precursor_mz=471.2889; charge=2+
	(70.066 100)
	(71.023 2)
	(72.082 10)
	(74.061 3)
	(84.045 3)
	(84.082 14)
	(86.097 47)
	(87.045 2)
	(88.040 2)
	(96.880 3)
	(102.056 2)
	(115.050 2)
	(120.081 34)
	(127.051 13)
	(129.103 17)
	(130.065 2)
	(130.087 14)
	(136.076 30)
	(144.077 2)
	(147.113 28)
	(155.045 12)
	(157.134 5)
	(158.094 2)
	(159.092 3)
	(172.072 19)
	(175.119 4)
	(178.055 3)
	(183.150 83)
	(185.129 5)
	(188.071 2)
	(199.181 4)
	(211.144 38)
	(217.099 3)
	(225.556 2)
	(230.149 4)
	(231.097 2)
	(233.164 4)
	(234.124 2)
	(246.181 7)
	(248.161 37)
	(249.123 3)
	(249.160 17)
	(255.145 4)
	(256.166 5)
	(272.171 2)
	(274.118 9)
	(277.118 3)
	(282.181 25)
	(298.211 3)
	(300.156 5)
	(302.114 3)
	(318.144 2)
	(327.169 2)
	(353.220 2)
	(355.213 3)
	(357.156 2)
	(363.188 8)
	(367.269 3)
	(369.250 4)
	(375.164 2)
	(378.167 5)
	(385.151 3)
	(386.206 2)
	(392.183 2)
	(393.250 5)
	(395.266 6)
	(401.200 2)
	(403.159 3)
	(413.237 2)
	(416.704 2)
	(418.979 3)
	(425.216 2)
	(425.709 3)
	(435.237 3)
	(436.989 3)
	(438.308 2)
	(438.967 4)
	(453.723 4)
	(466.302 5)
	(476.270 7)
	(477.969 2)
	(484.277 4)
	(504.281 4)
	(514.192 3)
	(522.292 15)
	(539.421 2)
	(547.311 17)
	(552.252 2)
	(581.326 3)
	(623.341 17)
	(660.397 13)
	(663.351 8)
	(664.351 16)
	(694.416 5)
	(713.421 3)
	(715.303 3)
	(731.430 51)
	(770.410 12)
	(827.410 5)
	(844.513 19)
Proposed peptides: no peptide assigned
Neutral mass: 940.563 Da

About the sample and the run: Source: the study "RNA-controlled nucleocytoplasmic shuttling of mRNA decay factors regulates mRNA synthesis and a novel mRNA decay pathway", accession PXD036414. Material from Saccharomyces cerevisiae was analysed. Sample details: treatment: anti-FLAG pull-down (bait Xrn1-FLAG); extract: SDS-PAGE in-gel tryptic digest. Enzymatic digestion was performed using trypsin. The peptide ions were fragmented by HCD; the mass spectrometer was Q Exactive.